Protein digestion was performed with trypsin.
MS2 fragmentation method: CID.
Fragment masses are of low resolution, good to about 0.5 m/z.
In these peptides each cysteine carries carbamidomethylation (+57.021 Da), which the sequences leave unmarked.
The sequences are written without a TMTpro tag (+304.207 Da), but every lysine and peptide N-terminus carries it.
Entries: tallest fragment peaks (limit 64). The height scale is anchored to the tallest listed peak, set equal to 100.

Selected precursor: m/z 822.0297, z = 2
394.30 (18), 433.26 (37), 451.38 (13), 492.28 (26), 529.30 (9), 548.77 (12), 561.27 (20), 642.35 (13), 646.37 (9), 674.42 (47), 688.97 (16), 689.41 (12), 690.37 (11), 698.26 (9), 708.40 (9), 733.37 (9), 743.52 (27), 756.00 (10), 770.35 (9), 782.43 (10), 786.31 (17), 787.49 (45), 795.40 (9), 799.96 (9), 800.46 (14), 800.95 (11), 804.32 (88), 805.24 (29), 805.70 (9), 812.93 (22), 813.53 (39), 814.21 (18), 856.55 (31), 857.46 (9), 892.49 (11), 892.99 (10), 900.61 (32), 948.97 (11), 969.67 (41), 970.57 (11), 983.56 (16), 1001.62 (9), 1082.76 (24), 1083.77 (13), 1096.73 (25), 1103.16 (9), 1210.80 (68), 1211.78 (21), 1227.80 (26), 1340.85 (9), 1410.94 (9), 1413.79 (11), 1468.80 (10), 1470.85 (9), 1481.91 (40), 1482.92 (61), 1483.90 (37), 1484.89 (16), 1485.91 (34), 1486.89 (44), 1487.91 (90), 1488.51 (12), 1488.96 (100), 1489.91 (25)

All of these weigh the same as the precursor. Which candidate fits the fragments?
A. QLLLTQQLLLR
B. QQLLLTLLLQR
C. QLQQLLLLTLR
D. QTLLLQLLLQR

Choice B, QQLLLTLLLQR. b and y ions matched to peaks: 6 for A, 16 for B, 5 for C and 9 for D.

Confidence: almost certain, 99%
Explained peaks: 529.30 y4 | 642.35 y5 | 743.52 y6 | 856.55 y7 | 969.67 y8 | 1082.76 y9 | 1210.80 y10 | 433.26 b1 | 561.27 b2 | 674.42 b3 | 787.49 b4 | 900.61 b5 | 1001.62 b6 | 1227.80 b8 | 1340.85 b9 | 983.56 b6-H2O | 1096.73 b7-H2O | 646.37 a3 | 812.93 precursor-H2O++ | 857.46 y7 13C | 970.57 y8 13C | 1083.77 y9 13C | 1211.78 y10 13C